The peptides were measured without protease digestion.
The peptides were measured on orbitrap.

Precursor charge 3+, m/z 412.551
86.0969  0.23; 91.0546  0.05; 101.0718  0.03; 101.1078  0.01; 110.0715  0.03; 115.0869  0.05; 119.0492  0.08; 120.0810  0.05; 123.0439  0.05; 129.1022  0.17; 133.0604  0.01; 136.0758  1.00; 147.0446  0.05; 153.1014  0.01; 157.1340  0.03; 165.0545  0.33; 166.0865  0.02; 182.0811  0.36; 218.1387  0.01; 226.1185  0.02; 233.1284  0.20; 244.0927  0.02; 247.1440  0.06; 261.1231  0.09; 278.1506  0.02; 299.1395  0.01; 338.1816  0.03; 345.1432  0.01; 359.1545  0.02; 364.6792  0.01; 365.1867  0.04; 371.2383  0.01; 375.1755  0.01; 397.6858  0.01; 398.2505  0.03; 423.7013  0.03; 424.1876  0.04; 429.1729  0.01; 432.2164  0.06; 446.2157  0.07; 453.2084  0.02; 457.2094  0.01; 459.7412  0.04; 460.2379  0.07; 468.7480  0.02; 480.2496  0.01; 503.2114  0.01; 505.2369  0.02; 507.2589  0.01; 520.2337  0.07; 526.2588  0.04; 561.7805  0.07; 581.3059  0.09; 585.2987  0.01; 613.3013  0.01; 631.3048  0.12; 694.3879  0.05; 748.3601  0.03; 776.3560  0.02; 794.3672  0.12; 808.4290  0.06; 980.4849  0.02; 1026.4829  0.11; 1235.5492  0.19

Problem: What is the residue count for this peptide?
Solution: Number of residues: 10.

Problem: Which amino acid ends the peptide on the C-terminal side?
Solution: Tyrosine, Y.

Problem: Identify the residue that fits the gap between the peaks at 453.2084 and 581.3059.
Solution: They sit 128.0975 apart, and that matches lysine (K) (residue mass 128.0950).

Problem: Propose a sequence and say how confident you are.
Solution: LADQNIKDRY
Confidence in the match: 0.99

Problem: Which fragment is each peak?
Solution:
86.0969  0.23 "immonium L/I"; 91.0546  0.05 "unknown"; 101.0718  0.03 "immonium Q"; 101.1078  0.01 "immonium K"; 110.0715  0.03 "unknown"; 115.0869  0.05 "unknown"; 119.0492  0.08 "unknown"; 120.0810  0.05 "unknown"; 123.0439  0.05 "unknown"; 129.1022  0.17 "unknown"; 133.0604  0.01 "unknown"; 136.0758  1.00 "immonium Y"; 147.0446  0.05 "unknown"; 153.1014  0.01 "unknown"; 157.1340  0.03 "a2"; 165.0545  0.33 "unknown"; 166.0865  0.02 "unknown"; 182.0811  0.36 "y1"; 218.1387  0.01 "unknown"; 226.1185  0.02 "unknown"; 233.1284  0.20 "unknown"; 244.0927  0.02 "internal DQ"; 247.1440  0.06 "unknown"; 261.1231  0.09 "unknown"; 278.1506  0.02 "unknown"; 299.1395  0.01 "unknown"; 338.1816  0.03 "y2"; 345.1432  0.01 "unknown"; 359.1545  0.02 "unknown"; 364.6792  0.01 "unknown"; 365.1867  0.04 "unknown"; 371.2383  0.01 "unknown"; 375.1755  0.01 "unknown"; 397.6858  0.01 "unknown"; 398.2505  0.03 "unknown"; 423.7013  0.03 "unknown"; 424.1876  0.04 "unknown"; 429.1729  0.01 "internal ADQN"; 432.2164  0.06 "unknown"; 446.2157  0.07 "unknown"; 453.2084  0.02 "y3"; 457.2094  0.01 "unknown"; 459.7412  0.04 "y7-H2O 2+"; 460.2379  0.07 "y7-NH3 2+"; 468.7480  0.02 "y7 2+"; 480.2496  0.01 "unknown"; 503.2114  0.01 "unknown"; 505.2369  0.02 "unknown"; 507.2589  0.01 "unknown"; 520.2337  0.07 "unknown"; 526.2588  0.04 "y8 2+"; 561.7805  0.07 "y9 2+"; 581.3059  0.09 "y4"; 585.2987  0.01 "unknown"; 613.3013  0.01 "unknown"; 631.3048  0.12 "unknown"; 694.3879  0.05 "y5"; 748.3601  0.03 "unknown"; 776.3560  0.02 "unknown"; 794.3672  0.12 "unknown"; 808.4290  0.06 "y6"; 980.4849  0.02 "unknown"; 1026.4829  0.11 "unknown"; 1235.5492  0.19 "unknown"

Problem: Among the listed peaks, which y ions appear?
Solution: y1, y2, y3, y4, y5, y6, y7, y8 and y9.